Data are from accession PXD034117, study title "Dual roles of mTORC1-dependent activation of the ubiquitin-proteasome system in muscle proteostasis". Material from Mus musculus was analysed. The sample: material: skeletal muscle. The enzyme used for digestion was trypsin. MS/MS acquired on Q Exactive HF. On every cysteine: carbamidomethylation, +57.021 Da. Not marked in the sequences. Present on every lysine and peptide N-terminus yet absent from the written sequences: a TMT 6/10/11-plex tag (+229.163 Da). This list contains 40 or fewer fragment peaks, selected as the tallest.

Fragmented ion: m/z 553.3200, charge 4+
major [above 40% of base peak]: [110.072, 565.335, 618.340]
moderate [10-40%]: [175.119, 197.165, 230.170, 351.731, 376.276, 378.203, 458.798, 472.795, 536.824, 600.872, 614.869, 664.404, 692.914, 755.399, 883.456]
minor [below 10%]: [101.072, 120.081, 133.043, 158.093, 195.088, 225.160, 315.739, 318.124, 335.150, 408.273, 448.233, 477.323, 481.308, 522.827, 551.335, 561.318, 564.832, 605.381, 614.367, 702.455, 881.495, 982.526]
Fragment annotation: 175.119 [y1], 335.150 [y2], 448.233 [y3], 561.318 [y4], 618.340 [y5], 755.399 [y6], 378.203 [y6^2], 883.456 [y8], 982.526 [y9], 702.455 [b2], 351.731 [b2^2], 408.273 [b3^2], 472.795 [b4^2], 536.824 [b5^2], 565.335 [b6^2], 614.869 [b7^2], 664.404 [b8^2], 692.914 [b9^2], 158.093 [y1-17], 318.124 [y2-17], 195.088 [internal HG], 101.072 [Q immonium], 110.072 [H immonium], 133.043 [C(cam) immonium], 230.170 [whole tag]
Sequence: KDLEQGVVGAHGLLCR
Chance of being right: 99%
Elemental formula: C90[13C]8H166N26[15N]2O27S
Calculated mass: 2209.2407 Da
Error: +4.6 ppm
Intensity explained: 79%
Backbone bonds with an ion: 14 of 15
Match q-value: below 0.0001
Source protein: Glyoxylate reductase/hydroxypyruvate reductase (Grhpr, Q91Z53)
Residues: 43-58
Taxon: Mus musculus
Residues whose order the peaks leave open: K1-D2